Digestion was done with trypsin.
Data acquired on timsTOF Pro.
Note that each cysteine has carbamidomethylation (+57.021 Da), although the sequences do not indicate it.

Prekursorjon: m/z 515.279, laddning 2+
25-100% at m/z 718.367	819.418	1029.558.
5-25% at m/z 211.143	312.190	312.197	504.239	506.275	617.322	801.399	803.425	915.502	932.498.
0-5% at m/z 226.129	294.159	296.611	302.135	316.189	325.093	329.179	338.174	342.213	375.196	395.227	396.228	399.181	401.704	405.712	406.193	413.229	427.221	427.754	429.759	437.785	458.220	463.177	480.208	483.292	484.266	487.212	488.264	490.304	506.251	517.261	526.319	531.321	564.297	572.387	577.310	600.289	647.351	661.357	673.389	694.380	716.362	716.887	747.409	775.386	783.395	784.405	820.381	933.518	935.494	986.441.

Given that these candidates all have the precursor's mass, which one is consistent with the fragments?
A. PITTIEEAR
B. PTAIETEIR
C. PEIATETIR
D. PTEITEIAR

Pick A, PITTIEEAR.

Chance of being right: 99%
Ions assigned: 211.143 b2 | 312.190 b3 | 375.196 y3 | 395.227 b4-H2O | 487.212 y4-NH3 | 504.239 y4 | 506.275 precursor-H2O^2 | 526.319 b5 | 600.289 y5-NH3 | 617.322 y5 | 718.367 y6 | 784.405 b7 | 801.399 y7-H2O | 819.418 y7 | 932.498 y8 | 1029.558 precursor